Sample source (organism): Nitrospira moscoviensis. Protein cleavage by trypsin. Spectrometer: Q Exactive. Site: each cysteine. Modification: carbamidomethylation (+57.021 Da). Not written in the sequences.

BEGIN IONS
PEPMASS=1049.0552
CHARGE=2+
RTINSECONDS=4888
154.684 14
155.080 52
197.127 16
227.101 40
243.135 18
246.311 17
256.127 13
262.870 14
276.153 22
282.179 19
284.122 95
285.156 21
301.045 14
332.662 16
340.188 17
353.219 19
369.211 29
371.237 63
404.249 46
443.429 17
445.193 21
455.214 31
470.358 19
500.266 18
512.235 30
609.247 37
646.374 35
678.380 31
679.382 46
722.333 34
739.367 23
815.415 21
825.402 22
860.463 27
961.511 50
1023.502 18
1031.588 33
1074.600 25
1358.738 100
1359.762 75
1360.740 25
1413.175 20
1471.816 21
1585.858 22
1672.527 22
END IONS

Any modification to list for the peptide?
The answer is no.

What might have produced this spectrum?
GPELDNIGNLLTVDEIKEK
Reliability: confident
Other possibilities: n/a

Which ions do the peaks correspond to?
- 276.153: y2 +EK
- 404.249: y3 +K
- 646.374: y5 +EI
- 860.463: y7 +VD
- 961.511: y8 +T
- 1074.600: y9 +L
- 1358.738: y12 +GNL
- 1471.816: y13 +I
- 1585.858: y14 +N
- 155.080: b2 +GP
- 284.122: b3 +E
- 512.235: b5 +LD
- 739.367: b7 +NI
- 1023.502: b10 +GNL
- 609.247: b6-NH3
- 722.333: b7-NH3
- 256.127: a3
- 227.101: int PE
- 285.156: int NIG
- 445.193: int TVDE
- 500.266: int EIKE

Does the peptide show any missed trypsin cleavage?
1, located after K17.

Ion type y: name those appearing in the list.
y2, y3, y5, y7, y8, y9, y12, y13 and y14.

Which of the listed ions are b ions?
b2, b3, b5, b7 and b10.

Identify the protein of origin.
Putative Monoheme cytochrome c (NITMOv2_0733, A0A0K2G8I5), residues 192 to 210.